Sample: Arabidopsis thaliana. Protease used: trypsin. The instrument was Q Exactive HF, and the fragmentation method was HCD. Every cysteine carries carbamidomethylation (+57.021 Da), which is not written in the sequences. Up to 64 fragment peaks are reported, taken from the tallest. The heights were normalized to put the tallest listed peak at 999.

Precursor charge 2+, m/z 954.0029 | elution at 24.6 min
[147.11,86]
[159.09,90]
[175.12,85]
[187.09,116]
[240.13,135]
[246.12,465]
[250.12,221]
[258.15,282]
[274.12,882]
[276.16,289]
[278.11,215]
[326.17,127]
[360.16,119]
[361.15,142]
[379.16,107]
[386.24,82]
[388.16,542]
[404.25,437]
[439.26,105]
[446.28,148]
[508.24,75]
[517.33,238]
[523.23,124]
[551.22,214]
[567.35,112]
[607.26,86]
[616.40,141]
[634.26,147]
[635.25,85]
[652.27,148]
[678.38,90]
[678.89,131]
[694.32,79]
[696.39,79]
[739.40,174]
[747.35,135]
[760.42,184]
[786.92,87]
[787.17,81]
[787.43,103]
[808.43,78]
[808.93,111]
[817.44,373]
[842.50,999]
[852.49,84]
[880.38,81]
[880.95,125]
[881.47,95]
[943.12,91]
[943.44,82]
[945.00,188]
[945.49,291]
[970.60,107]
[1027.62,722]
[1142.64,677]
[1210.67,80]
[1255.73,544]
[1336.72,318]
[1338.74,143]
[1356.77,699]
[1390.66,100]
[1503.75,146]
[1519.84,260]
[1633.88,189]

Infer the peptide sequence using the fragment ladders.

Precursor record: m/z 954.0029 | charge 2+ | neutral mass 1905.991 Da.

Starting from water plus a proton (19.018), the y series reads from the C-terminus:
y1 147.11: +128.09 = K
y2 276.16: +129.05 = E
y3 404.25: +128.09 = K
y4 517.33: +113.08 = L/I
y5 616.40: +99.07 = V
y7 842.50: +226.10 = possibly E + P
y8 970.60: +128.10 = K
y9 1027.62: +57.02 = G
y10 1142.64: +115.02 = D
y11 1255.73: +113.09 = L/I
y12 1356.77: +101.04 = T
y13 1519.84: +163.07 = Y
y14 1633.88: +114.04 = N
What is left from the last y ion to MH+: 273.12 = possibly C(+57.02) + L/I, or S + W

b ions read from the N-terminal end; the starting point is a proton (1.007):
b2 274.12: +273.11 = possibly C(+57.02) + L/I, or S + W
b3 388.16: +114.04 = N
b4 551.22: +163.06 = Y
b5 652.27: +101.05 = T
b7 880.38: +228.11 = possibly D + L/I, or E + V, or M + P
b? 1390.66: +510.28 = a stretch that the mass alone does not identify
b? 1503.75: +113.09 = L/I
Final b -> MH+ less water: 385.24 = a stretch that the mass alone does not identify

Sequence with mass gaps: {273.11}NYTLDGK{226.10}VLKEK. L is written for L/I.

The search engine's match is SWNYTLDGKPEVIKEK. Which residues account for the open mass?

273.11: SW, 273.111 by calculation
226.10: PE, 226.095 by calculation
The whole peptide comes to 1905.984 Da, against 1905.991 measured.

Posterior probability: 0.99
Identified fragments:
  147.11 y1
  159.09 Imm-W
  246.12 a2
  250.12 int(NY-CO)
  258.15 y2-H2O
  274.12 b2
  276.16 y2
  278.11 int(NY)
  326.17 int(PEV)
  360.16 a3
  361.15 int(NYT-H2O)
  379.16 int(NYT)
  386.24 y3-H2O
  388.16 b3
  404.25 y3
  439.26 int(PEVI)
  517.33 y4
  523.23 a4
  551.22 b4
  567.35 int(PEVIK)
  616.40 y5
  634.26 b5-H2O
  635.25 b5-NH3
  652.27 b5
  678.89 y12++
  696.39 int(PEVIKE)
  747.35 b6-H2O
  760.42 y13++
  808.93 y14-NH3++
  817.44 y14++
  842.50 y7
  880.38 b7
  880.95 b15++
  945.00 prec-H2O++
  945.49 prec-NH3++
  970.60 y8
  1027.62 y9
  1142.64 y10
  1255.73 y11
  1356.77 y12
  1390.66 b12
  1503.75 b13
  1519.84 y13
  1633.88 y14